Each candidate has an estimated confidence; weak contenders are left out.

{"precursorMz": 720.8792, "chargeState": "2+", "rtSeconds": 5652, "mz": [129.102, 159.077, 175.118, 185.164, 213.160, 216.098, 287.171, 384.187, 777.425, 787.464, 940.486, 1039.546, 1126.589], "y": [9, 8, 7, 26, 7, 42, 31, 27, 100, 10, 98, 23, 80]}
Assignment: TGGVSVYPFTSAVR (confidence 99%)
Mods: none
Chemical formula: C65H101N17O20
Theoretical neutral mass: 1439.7409 Da
Error: +2.1 ppm
Explained intensity: 82%
Bonds covered: 7 of 13
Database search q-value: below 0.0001
From protein: Peptidase M16C associated domain-containing protein (CHLRE_01g020918v5, A0A2K3E651)
Protein's organism: Chlamydomonas reinhardtii
Stretches of unproven order: T1-G2, P8-V13
Peak labels: b2 = 159.077, y1 = 175.118, b3 = 216.098, b5-H2O = 384.187, y7 = 777.425, y8 = 940.486, y9 = 1039.546, y10 = 1126.589

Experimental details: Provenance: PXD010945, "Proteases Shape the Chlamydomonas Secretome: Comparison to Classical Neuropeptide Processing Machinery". Taxon: Chlamydomonas reinhardtii. Experimental condition: material: soluble secretome of mating gametes; extract: SDS-PAGE gel slice, tryptic digest. The digesting enzyme was trypsin. The mass spectrometer was Orbitrap Fusion.